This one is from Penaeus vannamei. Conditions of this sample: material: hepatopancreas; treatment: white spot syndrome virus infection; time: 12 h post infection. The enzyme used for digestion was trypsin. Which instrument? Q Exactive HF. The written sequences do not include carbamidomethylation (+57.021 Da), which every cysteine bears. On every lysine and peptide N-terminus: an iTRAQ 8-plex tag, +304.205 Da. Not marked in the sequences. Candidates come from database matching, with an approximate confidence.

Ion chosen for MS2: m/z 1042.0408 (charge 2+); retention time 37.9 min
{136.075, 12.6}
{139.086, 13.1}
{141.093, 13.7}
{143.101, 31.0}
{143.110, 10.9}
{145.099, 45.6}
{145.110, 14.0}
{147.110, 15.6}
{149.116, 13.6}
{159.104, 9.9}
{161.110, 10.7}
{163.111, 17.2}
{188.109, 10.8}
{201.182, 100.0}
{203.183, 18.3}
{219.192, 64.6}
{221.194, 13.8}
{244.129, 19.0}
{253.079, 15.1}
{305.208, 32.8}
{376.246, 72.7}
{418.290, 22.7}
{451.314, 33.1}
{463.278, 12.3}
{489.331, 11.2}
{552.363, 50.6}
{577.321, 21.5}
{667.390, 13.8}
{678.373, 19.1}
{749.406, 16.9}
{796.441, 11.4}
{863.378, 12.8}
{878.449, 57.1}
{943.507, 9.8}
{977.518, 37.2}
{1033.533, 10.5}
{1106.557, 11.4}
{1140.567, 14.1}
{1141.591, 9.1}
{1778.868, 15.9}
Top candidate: ASNTAEVYFEDTK (0.99)
Modifications: only the fixed ones; Chemical formula: C78[13C]14H143N21[15N]2O31; Monoisotopic mass: 2082.0731 Da; Explained intensity: 46%; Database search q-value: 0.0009; Residues whose order the peaks leave open: none
Peak assignments: b1 at 376.246; b6 at 878.449; y2 at 552.363; b7 at 977.518; y1 at 451.314; tag ion at 305.208; b3 at 577.321; b4 at 678.373; b5 at 749.406; b8 at 1140.567; y3 at 667.390; immonium Y at 136.075; b2 at 463.278; y4 at 796.441; y6 at 1106.557; p-NH3²⁺ at 1033.533; y5 at 943.507